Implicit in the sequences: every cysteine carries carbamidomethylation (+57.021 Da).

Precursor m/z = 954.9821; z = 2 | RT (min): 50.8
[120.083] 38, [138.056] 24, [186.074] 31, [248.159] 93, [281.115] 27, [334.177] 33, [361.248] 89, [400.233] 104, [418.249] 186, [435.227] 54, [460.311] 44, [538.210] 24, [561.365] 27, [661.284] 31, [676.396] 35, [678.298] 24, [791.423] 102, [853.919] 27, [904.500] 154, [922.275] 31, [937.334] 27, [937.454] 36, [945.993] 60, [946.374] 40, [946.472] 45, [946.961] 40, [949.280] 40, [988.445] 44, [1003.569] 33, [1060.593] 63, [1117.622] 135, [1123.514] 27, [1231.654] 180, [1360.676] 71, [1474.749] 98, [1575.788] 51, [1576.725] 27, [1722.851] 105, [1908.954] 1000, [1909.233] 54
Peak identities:
  248.159 y2
  361.248 y3
  460.311 y4
  561.365 y5
  676.396 y6
  791.423 y7
  904.500 y8
  1003.569 y9
  1060.593 y10
  1117.622 y11
  1231.654 y12
  1360.676 y13
  1474.749 y14
  1575.788 y15
  1722.851 y16
  334.177 b3
  435.227 b4
  678.298 b6
  661.284 b6-NH3
  988.445 b10-NH3
  945.993 prec-H2O++
  946.472 prec-NH3++
  1908.954 prec
  120.083 imm(F)
Candidate: SVFTNENGGVIDDTVITK
Estimated probability: 99%
Formula: C82H133N21O31 | Precursor neutral mass: 1907.950 Da | Order not shown by the fragments: S1-V2, T17-K18

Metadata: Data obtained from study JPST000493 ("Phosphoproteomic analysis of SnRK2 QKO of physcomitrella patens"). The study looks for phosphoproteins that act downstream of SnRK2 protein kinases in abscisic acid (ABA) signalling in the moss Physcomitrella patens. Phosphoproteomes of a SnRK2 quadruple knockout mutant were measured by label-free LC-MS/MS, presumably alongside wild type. Sample conditions: organism: Physcomitrella patens. Peptides were produced with trypsin as the protease. Instrument used: TripleTOF 5600.